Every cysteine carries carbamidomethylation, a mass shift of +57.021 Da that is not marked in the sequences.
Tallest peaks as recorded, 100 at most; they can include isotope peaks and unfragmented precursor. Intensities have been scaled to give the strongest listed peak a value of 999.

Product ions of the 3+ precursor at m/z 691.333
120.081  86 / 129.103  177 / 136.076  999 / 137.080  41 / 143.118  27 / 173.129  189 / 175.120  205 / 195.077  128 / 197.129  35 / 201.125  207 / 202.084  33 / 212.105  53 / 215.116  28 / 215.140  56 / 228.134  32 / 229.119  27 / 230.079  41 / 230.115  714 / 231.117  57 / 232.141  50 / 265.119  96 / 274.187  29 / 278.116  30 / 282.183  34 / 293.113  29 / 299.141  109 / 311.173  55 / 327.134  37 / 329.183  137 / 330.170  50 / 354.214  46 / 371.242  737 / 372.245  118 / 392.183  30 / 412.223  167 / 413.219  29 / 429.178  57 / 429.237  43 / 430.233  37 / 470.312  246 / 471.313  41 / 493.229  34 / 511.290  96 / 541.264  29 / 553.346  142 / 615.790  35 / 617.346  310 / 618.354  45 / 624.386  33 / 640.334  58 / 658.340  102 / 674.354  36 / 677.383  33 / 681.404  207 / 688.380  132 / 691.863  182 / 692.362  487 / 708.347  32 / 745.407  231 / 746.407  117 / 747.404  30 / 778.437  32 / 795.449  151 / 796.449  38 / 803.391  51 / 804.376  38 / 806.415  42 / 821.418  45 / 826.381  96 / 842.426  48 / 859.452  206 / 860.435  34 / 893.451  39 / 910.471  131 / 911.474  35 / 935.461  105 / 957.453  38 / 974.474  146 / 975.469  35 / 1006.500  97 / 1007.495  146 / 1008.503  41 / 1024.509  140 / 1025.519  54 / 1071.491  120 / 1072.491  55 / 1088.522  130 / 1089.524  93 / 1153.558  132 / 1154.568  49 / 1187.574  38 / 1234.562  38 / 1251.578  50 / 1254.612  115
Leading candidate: TQVTVEYYNDNGAM(ox)VPVR, probability 99%
Formula: C89H138N24O31S; Calculated mass: 2070.9681 Da; Observed mass: 2070.977 Da; Stretches of unproven order: T1-Q2, V5-E6
Peak annotations: 175.120 (y1) | 274.187 (y2) | 371.242 (y3) | 470.312 (y4) | 617.346 (y5) | 688.380 (y6) | 745.407 (y7) | 859.452 (y8) | 974.474 (y9) | 1088.522 (y10) | 1251.578 (y11) | 230.115 (b2) | 329.183 (b3) | 430.233 (b4) | 658.340 (b6) | 821.418 (b7) | 354.214 (y3-NH3) | 553.346 (y5-CH4SO) | 624.386 (y6-CH4SO) | 681.404 (y7-CH4SO) | 795.449 (y8-CH4SO) | 842.426 (y8-NH3) | 957.453 (y9-NH3) | 1071.491 (y10-NH3) | 1234.562 (y11-NH3) | 212.105 (b2-H2O) | 311.173 (b3-H2O) | 412.223 (b4-H2O) | 511.290 (b5-H2O) | 640.334 (b6-H2O) | 803.391 (b7-H2O) | 804.376 (b7-NH3) | 173.129 (int VT-CO) | 197.129 (int VP) | 201.125 (int VT) | 202.084 (int ND-CO) | 228.134 (int QV) | 229.119 (int VE) | 230.079 (int ND) | 265.119 (int EY-CO) | 278.116 (int YN) | 293.113 (int EY) | 299.141 (int YY-CO) | 327.134 (int YY) | 330.170 (int TVE) | 392.183 (int VEY) | 429.237 (int VTVE) | 493.229 (int TVEY) | 136.076 (imm(Y)) | 137.080 (imm(Y) 13C) | 231.117 (b2 13C) | 372.245 (y3 13C) | 471.313 (y4 13C) | 618.354 (y5 13C) | 746.407 (y7 13C) | 747.404 (y7 13C2) | 796.449 (y8-CH4SO 13C) | 975.469 (y9 13C) | 1072.491 (y10-NH3 13C) | 1089.524 (y10 13C)

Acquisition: The sample was sourced from Arabidopsis thaliana. The protease used was trypsin. Data acquired on Q Exactive.